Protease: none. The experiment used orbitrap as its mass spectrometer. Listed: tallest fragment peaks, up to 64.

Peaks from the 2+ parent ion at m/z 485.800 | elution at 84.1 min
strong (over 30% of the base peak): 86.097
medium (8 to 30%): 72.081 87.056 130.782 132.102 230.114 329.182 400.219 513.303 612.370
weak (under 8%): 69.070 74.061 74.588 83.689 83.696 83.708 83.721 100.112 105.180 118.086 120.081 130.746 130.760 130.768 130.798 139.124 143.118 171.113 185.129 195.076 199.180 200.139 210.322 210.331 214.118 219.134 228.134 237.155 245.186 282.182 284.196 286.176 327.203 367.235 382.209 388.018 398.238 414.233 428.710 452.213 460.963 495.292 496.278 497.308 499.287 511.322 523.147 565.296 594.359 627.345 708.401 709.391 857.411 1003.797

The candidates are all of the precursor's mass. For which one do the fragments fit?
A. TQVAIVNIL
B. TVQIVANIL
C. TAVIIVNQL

A, that is, TQVAIVNIL.

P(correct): 99%
What each peak is:
mz,ion
72.081,imm(V)
74.061,a1
86.097,imm(L/I)
87.056,imm(N)
132.102,y1
143.118,internal VA-CO
171.113,internal VA
185.129,internal AI
200.139,internal QV-CO
214.118,internal VN
228.134,internal QV
230.114,b2
245.186,y2
284.196,internal VAI
327.203,internal IVN
329.182,b3
382.209,b4-H2O
398.238,internal AIVN
400.219,b4
495.292,b5-H2O
496.278,b5-NH3
513.303,b5
594.359,b6-H2O
612.370,b6
708.401,b7-H2O
709.391,b7-NH3